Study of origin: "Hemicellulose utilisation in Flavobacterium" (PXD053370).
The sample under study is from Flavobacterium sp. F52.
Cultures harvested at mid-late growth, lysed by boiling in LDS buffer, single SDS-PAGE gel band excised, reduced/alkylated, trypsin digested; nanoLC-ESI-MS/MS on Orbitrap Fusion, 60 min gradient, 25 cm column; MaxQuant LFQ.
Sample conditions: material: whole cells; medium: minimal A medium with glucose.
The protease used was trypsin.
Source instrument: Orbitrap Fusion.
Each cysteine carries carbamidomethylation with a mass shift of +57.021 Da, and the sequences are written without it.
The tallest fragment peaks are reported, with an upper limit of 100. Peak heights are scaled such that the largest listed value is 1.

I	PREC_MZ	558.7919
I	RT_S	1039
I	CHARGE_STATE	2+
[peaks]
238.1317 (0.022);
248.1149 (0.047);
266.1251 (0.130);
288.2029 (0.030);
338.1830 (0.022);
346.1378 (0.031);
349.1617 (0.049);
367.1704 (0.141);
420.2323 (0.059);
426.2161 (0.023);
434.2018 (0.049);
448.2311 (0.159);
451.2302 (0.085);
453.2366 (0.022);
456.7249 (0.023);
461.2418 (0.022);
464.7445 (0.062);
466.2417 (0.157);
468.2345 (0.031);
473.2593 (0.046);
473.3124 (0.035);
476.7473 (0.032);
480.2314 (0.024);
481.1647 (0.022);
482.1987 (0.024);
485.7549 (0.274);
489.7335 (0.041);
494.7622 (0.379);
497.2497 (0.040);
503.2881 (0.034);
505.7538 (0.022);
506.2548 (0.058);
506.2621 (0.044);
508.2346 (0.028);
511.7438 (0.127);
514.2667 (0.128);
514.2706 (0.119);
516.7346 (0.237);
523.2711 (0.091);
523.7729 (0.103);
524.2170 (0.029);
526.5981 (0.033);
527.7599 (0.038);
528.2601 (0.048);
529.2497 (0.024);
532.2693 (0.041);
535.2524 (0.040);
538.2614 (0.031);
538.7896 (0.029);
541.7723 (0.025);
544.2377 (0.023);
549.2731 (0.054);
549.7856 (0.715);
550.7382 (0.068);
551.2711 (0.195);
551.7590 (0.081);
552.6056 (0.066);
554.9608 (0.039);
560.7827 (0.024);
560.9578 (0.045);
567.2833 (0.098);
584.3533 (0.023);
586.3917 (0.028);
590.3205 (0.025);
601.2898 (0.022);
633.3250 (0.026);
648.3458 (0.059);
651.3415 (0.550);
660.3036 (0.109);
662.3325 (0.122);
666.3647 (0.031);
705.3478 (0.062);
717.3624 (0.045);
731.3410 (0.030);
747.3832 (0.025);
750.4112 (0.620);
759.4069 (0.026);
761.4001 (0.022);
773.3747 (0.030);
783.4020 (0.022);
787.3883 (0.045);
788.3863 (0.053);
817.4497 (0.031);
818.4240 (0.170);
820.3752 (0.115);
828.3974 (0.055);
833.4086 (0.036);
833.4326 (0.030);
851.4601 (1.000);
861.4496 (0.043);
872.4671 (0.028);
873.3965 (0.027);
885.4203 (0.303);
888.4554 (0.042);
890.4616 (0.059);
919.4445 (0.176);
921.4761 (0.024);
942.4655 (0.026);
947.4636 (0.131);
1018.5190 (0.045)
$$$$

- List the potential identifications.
  AGHTVTVFER
Est. probability: 0.99

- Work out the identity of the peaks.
  a3 = 238.1317, b3-H2O = 248.1149, b3 = 266.1251, internal-HTV = 338.1830, b4-H2O = 349.1617, b4 = 367.1704, y3-NH3 = 434.2018, b5-H2O = 448.2311, y3 = 451.2302, b5 = 466.2417, y8-H2O^2 = 485.7549, y8^2 = 494.7622, y9-H2O^2 = 514.2706, y9^2 = 523.2711, y9^2 13C = 523.7729, b6-H2O = 549.2731, p-H2O^2 = 549.7856, b6 = 567.2833, y5-H2O = 633.3250, b7-H2O = 648.3458, y5 = 651.3415, b7 = 666.3647, y6 = 750.4112, y7 = 851.4601, b9 = 942.4655

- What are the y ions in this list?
  y3, y5, y6, y7, y8 and y9.

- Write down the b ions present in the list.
  b3, b4, b5, b6, b7 and b9.

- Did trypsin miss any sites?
  No missed sites.